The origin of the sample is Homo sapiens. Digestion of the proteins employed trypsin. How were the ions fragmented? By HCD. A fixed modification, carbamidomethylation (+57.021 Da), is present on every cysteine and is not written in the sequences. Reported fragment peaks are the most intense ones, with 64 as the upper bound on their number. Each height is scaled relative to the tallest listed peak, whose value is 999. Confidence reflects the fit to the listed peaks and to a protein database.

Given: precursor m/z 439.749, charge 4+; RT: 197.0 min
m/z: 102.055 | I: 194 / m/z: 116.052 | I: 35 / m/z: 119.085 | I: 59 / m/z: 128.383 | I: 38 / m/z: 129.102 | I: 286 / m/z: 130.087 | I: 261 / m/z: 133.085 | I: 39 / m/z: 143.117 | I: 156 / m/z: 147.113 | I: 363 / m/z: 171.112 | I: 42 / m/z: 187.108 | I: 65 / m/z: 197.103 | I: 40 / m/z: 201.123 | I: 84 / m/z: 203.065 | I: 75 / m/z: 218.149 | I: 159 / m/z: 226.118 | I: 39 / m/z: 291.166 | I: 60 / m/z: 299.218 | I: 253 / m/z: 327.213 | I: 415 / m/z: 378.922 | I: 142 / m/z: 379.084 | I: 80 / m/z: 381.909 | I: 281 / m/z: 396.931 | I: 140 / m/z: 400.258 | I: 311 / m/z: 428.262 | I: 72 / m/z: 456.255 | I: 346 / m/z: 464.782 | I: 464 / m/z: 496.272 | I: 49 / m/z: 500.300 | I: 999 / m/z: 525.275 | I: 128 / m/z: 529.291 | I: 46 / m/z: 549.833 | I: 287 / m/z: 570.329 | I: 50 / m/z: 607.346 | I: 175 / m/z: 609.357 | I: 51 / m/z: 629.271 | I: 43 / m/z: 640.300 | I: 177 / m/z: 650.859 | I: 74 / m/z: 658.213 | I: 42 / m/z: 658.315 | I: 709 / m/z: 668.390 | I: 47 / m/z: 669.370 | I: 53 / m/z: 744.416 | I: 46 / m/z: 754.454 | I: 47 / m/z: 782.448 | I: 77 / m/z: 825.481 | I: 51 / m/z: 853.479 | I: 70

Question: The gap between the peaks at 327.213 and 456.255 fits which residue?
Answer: Gap: 129.042 | Match: glutamate (E) | Residue mass: 129.043

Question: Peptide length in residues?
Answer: Peptide length = 16 residues.

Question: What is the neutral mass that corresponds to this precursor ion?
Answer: Mass (neutral) 1754.967 Da, computed as (m/z − 1.00728) × 4.

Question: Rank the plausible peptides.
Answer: RGLESDVAELRAQLAK (confidence 99%)

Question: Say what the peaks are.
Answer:
- 102.055: imm. E
- 129.102: y1-H2O
- 130.087: y1-NH3
- 143.117: internal GL-CO
- 147.113: y1
- 171.112: internal GL
- 197.103: b2-NH3
- 201.123: y2-NH3
- 203.065: internal SD
- 218.149: y2
- 299.218: a3
- 327.213: b3
- 400.258: y7²⁺
- 428.262: a4
- 456.255: b4
- 464.782: y8²⁺
- 500.300: y9²⁺
- 525.275: b5-H2O
- 549.833: y10²⁺
- 607.346: y11²⁺
- 640.300: b6-H2O
- 650.859: y12²⁺
- 658.315: b6

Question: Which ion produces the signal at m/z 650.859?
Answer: The annotation at m/z 650.859 is y12²⁺, which stands for the last 12 residues (SDVAELRAQLAK), charge 2+.

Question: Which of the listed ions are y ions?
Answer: y1, y2, y7, y8, y9, y10, y11 and y12.

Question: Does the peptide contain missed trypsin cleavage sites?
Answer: After R1 and R11; 2 in total.